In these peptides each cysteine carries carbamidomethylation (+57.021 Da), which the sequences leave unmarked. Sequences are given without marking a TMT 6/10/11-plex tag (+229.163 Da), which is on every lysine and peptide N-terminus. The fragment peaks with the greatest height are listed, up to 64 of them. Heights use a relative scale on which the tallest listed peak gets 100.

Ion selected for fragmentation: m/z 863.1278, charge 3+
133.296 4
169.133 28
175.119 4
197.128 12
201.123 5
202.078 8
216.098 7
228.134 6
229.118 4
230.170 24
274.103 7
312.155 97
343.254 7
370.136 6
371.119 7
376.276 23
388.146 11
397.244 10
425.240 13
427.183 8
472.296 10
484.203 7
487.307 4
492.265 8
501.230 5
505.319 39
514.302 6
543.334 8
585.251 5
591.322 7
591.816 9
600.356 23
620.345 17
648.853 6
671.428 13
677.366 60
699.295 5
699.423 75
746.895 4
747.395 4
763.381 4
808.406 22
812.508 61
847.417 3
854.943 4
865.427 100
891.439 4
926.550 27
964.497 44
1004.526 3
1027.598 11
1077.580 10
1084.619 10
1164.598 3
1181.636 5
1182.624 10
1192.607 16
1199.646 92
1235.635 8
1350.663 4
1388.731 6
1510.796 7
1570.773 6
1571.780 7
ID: IEAGVINTGDPVDIVGMGDEK 99%
PTMs: only the fixed ones
Precursor mass error: -0.0 ppm
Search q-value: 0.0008
Neutral mass: 2586.362 Da
Order not shown by the fragments: P11-V12
Ion assignments:
ion	m/z
PV-CO internal	169.133
PV internal	197.128
DI-CO internal	201.123
NT internal	216.098
IN internal	228.134
DI internal	229.118
whole tag	230.170
TGD internal	274.103
DPV internal	312.155
b1	343.254
y1	376.276
NTGD internal	388.146
PVDI internal	425.240
DPVD internal	427.183
b2	472.296
y2-H2O	487.307
y2	505.319
b3	543.334
b4	600.356
y3	620.345
a5	671.428
y4	677.366
b5	699.423
y5	808.406
b6	812.508
y6-H2O	847.417
y6	865.427
b7	926.550
y7	964.497
b8	1027.598
y8	1077.580
b9	1084.619
b10-H2O	1181.636
b10-NH3	1182.624
y9	1192.607
b10	1199.646
y11	1388.731
b13	1510.796

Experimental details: The sample originates from Chryseobacterium sp. P567. Sample details: strain: WX1; material: cells; time: 24 h; medium: doxycycline degradation medium. The digesting enzyme was trypsin. For these measurements the instrument was Orbitrap Exploris 480 and fragmentation was done by HCD.